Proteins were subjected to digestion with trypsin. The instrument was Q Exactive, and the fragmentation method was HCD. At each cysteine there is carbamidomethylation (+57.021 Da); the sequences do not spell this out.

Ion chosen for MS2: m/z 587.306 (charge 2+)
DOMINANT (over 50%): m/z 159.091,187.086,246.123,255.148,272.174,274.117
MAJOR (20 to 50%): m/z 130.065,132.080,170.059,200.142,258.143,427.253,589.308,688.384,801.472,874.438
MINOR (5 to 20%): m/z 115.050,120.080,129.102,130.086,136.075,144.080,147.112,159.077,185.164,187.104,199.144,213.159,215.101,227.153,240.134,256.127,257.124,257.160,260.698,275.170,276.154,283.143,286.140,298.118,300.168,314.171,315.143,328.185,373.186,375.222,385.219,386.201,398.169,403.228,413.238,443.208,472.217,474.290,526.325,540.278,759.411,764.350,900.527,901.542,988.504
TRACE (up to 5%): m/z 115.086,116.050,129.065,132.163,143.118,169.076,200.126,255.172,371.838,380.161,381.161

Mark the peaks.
[(129.102, "y1-H2O"), (130.086, "y1-NH3"), (147.112, "y1"), (159.091, "immonium W"), (257.160, "y2-H2O"), (258.143, "y2-NH3"), (272.174, "a2"), (275.170, "y2"), (286.140, "internal-LDG"), (300.168, "b2"), (385.219, "y3-H2O"), (386.201, "y3-NH3"), (403.228, "y3"), (472.217, "b4"), (589.308, "y4"), (759.411, "y6"), (874.438, "y7")]

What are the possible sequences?
WLDGLWQQK [firm, 99%]

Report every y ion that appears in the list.
y1, y2, y3, y4, y6 and y7.

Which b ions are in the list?
b2 and b4.

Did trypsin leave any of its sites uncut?
Count: 0.

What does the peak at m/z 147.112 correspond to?
The annotation at m/z 147.112 is y1, which stands for the last residue (K), charge 1+.